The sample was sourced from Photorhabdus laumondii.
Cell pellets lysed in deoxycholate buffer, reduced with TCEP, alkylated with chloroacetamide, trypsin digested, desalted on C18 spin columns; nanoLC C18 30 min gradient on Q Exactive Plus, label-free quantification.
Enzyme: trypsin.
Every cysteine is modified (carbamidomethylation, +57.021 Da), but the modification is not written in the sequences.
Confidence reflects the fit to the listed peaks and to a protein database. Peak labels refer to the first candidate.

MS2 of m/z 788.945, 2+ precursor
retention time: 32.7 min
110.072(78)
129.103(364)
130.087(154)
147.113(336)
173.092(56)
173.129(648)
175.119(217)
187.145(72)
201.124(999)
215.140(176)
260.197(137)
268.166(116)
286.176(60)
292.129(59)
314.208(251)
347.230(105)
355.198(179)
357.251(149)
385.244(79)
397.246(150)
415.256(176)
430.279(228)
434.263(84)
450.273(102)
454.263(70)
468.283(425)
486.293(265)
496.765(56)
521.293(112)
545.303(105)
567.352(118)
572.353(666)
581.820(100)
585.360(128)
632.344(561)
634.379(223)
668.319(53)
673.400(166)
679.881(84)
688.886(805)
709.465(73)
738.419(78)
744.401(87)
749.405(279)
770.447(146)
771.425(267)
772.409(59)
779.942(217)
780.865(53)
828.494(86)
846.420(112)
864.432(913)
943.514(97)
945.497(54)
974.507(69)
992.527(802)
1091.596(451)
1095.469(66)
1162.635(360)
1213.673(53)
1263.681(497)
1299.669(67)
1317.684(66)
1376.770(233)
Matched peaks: y1-H2O+ at 129.103; y1-NH3+ at 130.087; y1+ at 147.113; int. TA at 173.092; a2+ at 173.129; int. IT-CO at 187.145; b2+ at 201.124; int. IT at 215.140; y2+ at 260.197; int. ITA-H2O at 268.166; int. ITA at 286.176; b3+ at 314.208; y3+ at 347.230; int. VITA at 385.244; b4-H2O+ at 397.246; b4+ at 415.256; y4+ at 434.263; b5-H2O+ at 468.283; b5+ at 486.293; y9++ at 496.765; y5+ at 521.293; b6-H2O+ at 567.352; y11++ at 581.820; b6+ at 585.360; y12++ at 632.344; y6+ at 634.379; y13-H2O++ at 679.881; y13++ at 688.886; y14++ at 738.419; y7+ at 749.405; precursor-H2O++ at 779.942; y8-H2O+ at 846.420; y8+ at 864.432; b9+ at 943.514; y9+ at 992.527; y10+ at 1091.596; y11+ at 1162.635; y12+ at 1263.681; b13-H2O+ at 1299.669; b13+ at 1317.684; y13+ at 1376.770
Likeliest peptide: TVITAVKN[+0.9840]DLSSSLK
Confidence: firm
PTMs: deamidation on N8
Share of listed intensity explained: 78%
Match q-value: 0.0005
From protein: Uncharacterized protein (GPY51_05945, A0A6L9JHU2)